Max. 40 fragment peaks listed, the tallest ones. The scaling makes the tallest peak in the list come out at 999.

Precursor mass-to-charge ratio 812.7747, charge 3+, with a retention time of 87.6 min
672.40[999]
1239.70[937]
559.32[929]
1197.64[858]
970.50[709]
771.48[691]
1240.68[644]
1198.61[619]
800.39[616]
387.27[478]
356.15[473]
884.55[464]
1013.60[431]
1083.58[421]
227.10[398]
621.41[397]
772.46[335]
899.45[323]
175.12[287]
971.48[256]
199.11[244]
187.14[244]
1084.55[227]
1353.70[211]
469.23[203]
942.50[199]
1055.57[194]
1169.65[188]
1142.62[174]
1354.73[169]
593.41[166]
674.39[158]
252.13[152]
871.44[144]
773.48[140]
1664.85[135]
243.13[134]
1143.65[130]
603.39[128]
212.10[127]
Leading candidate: TIRDGQEVALNPEELVLGDVIR
Confidence: possible
Lower-ranked matches: TIRDGQEVALNPEELVIGDVIR (possible)
Neutral mass: 2435.302 Da
Peak assignments for the leading candidate:
175.12 → y1
187.14 → a2
199.11 → int(PE-CO)
227.10 → int(PE)
243.13 → int(EL)
387.27 → y3
469.23 → int(PEEL)
559.32 → y5
672.40 → y6
771.48 → y7
800.39 → b7
884.55 → y8
899.45 → b8
942.50 → a9
970.50 → b9
1013.60 → y9
1083.58 → b10
1142.62 → y10
1197.64 → b11
1239.70 → y11

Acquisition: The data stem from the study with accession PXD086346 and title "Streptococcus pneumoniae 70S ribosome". The analysed material came from Streptococcus pneumoniae TIGR4. The study checks for ribosomal protein bL27 and its N-terminal processing in purified 70S ribosomes of Streptococcus pneumoniae. Ribosomes from wild-type TIGR4 are compared with those from a TIGR4 mutant lacking the Prp protease, one run each. The enzyme used for digestion was trypsin. Note that the instrument was Q Exactive HF.